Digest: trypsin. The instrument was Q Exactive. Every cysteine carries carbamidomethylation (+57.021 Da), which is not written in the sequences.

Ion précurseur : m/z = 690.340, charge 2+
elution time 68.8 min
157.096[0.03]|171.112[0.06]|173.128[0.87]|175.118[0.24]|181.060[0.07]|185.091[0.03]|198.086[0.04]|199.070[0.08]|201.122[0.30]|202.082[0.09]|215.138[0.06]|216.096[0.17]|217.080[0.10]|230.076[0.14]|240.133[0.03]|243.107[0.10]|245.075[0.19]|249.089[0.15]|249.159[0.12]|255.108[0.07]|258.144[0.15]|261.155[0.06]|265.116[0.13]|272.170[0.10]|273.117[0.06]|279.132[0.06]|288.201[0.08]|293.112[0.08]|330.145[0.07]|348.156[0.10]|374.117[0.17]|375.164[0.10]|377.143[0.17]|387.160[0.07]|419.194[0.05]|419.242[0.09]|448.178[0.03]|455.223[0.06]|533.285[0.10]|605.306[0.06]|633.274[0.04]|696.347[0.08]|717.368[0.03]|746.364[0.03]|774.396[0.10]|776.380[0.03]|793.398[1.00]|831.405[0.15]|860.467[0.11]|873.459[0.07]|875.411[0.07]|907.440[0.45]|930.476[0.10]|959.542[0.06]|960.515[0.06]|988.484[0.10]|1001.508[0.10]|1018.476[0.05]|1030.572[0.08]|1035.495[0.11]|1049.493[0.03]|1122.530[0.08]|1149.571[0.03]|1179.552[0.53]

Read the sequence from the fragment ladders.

From precursor m/z 690.340 and charge 2+, the neutral mass comes to 1378.665 Da.

y ladder, starting at 19.018 for water plus a proton, read from the C-terminus:
y1 175.118: +156.100 = R
y2 288.201: +113.083 = L/I
y3 419.242: +131.041 = M
y4 533.285: +114.043 = N
y5 696.347: +163.062 = Y
y6 793.398: +97.051 = P
y7 907.440: +114.042 = N
y8 1035.495: +128.055 = Q
y9 1122.530: +87.035 = S
y10 1179.552: +57.022 = G
Delta mass, final y ion to intact peptide (MH+): 200.12 = possibly L/I + S, or T + V (order not shown)

Stepping through the b ions from the N-terminus, beginning from a proton (1.007):
b2 201.122: +200.115 = possibly L/I + S, or T + V (order not shown)
b3 258.144: +57.022 = G

These steps get as far as <200.115>GSQNPYNMLR, leaving the gaps open. I and L are not distinguished.

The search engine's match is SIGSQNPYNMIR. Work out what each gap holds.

200.115 = SI (calculated 200.116)
Calculated mass 1378.666 Da; observed 1378.665 Da.

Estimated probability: 99%
Annotated peaks: 793.40 = y6; 173.13 = a2; 1179.55 = y10; 907.44 = y7; 201.12 = b2; 175.12 = y1; 216.10 = int. SQ; 258.14 = b3; 1035.50 = y8; 533.29 = y4; 375.16 = int. NPY; 243.11 = int. QN; 419.24 = y3; 696.35 = y5; 1122.53 = y9; 288.20 = y2; 255.11 = int. GSQ-H2O; 387.16 = int. GSQN; 171.11 = int. IG; 455.22 = b5-H2O; 273.12 = int. GSQ; 1018.48 = y8-NH3; 198.09 = int. SQ-H2O; 240.13 = b3-H2O; 776.38 = y6-NH3